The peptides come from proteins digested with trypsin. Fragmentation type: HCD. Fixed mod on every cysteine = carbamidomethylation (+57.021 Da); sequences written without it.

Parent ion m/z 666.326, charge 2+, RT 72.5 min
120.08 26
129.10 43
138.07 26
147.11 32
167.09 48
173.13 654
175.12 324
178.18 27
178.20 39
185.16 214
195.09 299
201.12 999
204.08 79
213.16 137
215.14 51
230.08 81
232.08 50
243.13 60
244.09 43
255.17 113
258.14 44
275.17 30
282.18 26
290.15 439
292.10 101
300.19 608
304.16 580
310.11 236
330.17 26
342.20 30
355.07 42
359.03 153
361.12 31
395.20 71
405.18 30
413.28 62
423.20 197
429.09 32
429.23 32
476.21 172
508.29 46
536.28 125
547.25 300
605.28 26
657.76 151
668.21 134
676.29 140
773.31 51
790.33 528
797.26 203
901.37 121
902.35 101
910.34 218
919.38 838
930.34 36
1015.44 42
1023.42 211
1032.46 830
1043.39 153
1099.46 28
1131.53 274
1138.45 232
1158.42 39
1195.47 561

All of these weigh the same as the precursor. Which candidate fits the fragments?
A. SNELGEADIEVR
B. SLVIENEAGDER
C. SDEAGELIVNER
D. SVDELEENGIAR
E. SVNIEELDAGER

SLVIENEAGDER (B). Matching the b and y ions to the spectrum gives 1 for A, 12 for B, 2 for C, 1 for D and 3 for E.

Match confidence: 99%
Fragment assignments: 201.12 b2, 919.38 y8, 1032.46 y9, 173.13 a2, 300.19 b3, 304.16 y2, 790.33 y7, 175.12 y1, 547.25 y5, 1131.53 y10, 185.16 internal LV-CO, 476.21 y4, 676.29 y6, 213.16 internal LV, 901.37 y8-H2O, 902.35 y8-NH3, 413.28 b4, 243.13 internal IE, 773.31 y7-NH3, 215.14 internal IE-CO, 244.09 internal EN, 1015.44 y9-NH3, 342.20 internal VIE, 282.18 b3-H2O